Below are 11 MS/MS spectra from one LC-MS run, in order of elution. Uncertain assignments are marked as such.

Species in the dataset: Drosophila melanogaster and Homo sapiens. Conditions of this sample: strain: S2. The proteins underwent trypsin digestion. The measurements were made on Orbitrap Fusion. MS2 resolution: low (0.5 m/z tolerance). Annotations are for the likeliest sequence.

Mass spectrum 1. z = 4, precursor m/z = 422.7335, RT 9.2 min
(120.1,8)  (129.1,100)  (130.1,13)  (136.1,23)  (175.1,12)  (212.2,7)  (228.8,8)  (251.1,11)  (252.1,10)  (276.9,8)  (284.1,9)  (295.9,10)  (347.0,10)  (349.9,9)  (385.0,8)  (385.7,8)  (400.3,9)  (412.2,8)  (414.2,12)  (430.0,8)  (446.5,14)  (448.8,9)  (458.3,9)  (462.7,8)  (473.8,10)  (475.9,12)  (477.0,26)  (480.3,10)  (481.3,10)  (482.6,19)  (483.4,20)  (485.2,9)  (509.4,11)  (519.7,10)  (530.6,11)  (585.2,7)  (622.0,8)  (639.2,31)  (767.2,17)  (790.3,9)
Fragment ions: no ion series assigned
Peptide candidates: not identified

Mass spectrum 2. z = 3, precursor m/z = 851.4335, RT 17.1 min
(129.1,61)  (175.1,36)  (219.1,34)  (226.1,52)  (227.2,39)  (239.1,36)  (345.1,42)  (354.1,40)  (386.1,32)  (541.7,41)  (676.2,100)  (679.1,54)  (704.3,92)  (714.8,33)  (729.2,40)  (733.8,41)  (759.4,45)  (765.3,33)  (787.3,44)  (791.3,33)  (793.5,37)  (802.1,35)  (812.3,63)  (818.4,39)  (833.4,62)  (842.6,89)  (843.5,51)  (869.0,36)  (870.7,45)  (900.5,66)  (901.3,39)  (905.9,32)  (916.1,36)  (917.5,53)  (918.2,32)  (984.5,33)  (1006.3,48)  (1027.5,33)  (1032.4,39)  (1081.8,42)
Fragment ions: no ion series assigned
Peptide candidates: no confident match

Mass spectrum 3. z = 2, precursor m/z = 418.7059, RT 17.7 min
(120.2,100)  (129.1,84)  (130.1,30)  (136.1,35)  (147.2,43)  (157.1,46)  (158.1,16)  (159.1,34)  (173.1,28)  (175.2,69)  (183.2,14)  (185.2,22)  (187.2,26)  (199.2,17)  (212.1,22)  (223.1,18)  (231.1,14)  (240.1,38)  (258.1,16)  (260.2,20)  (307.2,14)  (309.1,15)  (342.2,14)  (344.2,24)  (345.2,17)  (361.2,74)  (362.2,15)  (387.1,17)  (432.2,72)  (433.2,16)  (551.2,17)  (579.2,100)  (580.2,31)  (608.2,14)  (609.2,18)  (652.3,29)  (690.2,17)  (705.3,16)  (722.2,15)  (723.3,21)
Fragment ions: no ion series assigned
Peptide candidates: no peptide assigned

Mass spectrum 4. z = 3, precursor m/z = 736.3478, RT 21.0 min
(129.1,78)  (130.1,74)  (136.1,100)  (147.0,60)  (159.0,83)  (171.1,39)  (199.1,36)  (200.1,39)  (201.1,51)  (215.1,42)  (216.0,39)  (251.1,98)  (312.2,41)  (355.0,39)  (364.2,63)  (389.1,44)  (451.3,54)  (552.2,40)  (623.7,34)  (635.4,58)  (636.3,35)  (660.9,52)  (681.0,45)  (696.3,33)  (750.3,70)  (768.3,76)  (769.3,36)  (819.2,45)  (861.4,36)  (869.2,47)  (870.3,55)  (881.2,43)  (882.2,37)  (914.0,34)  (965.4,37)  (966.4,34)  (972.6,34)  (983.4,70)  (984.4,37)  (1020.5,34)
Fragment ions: no ion series assigned
Peptide candidates: not identified

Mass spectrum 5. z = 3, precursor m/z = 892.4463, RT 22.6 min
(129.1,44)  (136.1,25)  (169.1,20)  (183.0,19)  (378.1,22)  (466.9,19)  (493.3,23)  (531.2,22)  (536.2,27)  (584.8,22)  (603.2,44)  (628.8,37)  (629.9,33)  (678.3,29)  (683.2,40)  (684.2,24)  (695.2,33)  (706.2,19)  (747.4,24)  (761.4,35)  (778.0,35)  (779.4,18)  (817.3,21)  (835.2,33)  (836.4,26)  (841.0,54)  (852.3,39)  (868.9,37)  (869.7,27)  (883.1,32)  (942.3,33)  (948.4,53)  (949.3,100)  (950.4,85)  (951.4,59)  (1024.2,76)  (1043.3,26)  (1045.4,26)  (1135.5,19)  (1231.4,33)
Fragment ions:
y4	378.1
y6 +AS	536.2
y7 +F	683.2
y9 +SA	841.0
y10 +T	942.3
y11 +T	1043.3
y13 +TS	1231.4
b9	835.2
b10 2+ +P	466.9
b11 +I	1045.4
y1-H2O	129.1
b14-H2O 2+	628.8
b15-H2O 2+	678.3
b9-H2O or b18 2+	817.3
Imm-Y	136.1
Peptide candidates:
#1 SSKPSAGGYPIAASVATSTTSAFASSSGK, probability 90%
Molecular formula: C114H183N31O43; Monoisotopic mass: 2674.3086 Da; Cleavages seen: 10 of 28; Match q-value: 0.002; Source protein: Over compensating males, isoform A (ocm, Q9W198); Species: Drosophila melanogaster; Residues the ladder does not order: S1-Y9, A12-A16, T17-S18, S21-A22, A24-S25, S26-K29

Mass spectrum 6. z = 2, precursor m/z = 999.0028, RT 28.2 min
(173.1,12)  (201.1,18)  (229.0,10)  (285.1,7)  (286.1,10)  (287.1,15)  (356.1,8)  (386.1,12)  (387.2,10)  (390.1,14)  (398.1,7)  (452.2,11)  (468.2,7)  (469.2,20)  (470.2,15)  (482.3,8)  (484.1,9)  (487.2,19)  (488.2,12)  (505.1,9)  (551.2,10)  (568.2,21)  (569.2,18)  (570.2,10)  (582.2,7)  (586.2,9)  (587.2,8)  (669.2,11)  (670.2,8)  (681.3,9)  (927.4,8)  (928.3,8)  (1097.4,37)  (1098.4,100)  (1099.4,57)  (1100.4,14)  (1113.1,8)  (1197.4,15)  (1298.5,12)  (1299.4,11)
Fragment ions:
y4	487.2
y10	1097.4
y13 +SGG	1298.5
b6	586.2
y4-H2O	469.2
b6-H2O	568.2
b7-H2O	681.3
a5	398.1
y13 isotope	1299.4
Peptide candidates:
#1 GPDGVC[Carbamidomethyl]LSGGRGPQGDKAIR, probability 90%
#2 TVTNAVITVPAYFNDSQR picked at isotope +1, probability 5%
The fragments do not clearly separate these candidates.
Molecular formula: C81H137N29O28S; Monoisotopic mass: 1995.9909 Da; Cleavages seen: 4 of 19; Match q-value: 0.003; Source protein: Pre-B-cell leukemia transcription factor-interacting protein 1 (PBXIP1, Q96AQ6); Species: Homo sapiens; Residues the ladder does not order: G1-C6, S8-G10, R11-D16, K17-R20

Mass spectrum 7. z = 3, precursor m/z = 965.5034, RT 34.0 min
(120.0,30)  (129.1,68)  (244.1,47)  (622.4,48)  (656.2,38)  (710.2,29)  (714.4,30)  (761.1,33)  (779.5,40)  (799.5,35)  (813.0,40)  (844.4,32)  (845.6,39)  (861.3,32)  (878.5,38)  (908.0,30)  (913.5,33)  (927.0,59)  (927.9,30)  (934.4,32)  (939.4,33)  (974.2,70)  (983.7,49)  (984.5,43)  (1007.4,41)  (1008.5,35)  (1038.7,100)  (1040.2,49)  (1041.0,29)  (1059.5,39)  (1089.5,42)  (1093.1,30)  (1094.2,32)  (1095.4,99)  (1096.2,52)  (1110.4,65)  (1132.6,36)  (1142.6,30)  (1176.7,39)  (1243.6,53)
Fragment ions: no ion series assigned
Peptide candidates: no reliable match

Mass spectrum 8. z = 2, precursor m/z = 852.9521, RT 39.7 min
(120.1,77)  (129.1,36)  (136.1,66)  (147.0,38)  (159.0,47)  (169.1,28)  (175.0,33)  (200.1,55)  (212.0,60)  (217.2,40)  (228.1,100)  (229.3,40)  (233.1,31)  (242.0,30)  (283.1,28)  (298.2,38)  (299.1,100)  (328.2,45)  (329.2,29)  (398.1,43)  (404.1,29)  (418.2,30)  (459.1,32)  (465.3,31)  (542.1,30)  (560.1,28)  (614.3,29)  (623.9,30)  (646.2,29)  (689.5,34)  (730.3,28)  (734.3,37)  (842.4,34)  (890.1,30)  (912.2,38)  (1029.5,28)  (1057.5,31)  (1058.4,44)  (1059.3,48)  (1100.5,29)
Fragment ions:
y1 +K	147.0
y3 +WA	404.1
b2 +NL	228.1
b3 +A	299.1
b4 +V	398.1
y1-H2O	129.1
y13-H2O 2+	730.3
a2	200.1
Imm-F	120.1
Imm-W	159.0
Peptide candidates:
#1 NLAVSALDEFLQWAK, probability 40%
#2 another sequence or form, probability 60%

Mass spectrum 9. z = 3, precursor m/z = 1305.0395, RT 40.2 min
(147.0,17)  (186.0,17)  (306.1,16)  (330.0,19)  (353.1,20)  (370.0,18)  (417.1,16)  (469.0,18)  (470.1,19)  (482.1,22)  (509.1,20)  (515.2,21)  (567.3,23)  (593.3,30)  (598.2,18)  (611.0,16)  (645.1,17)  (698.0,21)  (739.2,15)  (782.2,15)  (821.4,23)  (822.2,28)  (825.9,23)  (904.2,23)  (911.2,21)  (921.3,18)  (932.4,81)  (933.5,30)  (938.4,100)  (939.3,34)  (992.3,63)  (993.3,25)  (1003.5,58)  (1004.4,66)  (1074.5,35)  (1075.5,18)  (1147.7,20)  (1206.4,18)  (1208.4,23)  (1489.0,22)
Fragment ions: no ion series assigned
Peptide candidates: unidentified

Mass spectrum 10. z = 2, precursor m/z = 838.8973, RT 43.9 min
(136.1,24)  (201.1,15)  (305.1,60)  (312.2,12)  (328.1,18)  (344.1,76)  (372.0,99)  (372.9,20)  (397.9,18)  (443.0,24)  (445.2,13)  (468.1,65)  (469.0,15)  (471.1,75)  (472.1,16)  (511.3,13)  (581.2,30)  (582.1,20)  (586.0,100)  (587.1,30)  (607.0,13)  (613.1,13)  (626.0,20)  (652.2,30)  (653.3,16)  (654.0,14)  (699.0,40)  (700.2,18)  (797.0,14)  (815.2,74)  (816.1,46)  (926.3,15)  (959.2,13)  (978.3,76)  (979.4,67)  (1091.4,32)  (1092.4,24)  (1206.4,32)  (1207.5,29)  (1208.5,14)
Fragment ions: no ion series assigned
Peptide candidates: unknown

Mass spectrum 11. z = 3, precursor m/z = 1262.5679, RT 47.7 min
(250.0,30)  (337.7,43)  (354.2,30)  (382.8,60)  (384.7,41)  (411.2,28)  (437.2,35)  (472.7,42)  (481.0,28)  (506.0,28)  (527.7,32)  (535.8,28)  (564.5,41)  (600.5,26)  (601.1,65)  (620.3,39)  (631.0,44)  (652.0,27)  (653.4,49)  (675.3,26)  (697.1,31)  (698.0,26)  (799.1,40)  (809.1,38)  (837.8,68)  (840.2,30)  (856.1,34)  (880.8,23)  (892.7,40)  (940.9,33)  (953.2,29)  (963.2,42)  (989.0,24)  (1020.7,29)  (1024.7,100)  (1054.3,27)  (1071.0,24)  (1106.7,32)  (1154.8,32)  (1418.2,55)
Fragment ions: no ion series assigned
Peptide candidates: unassigned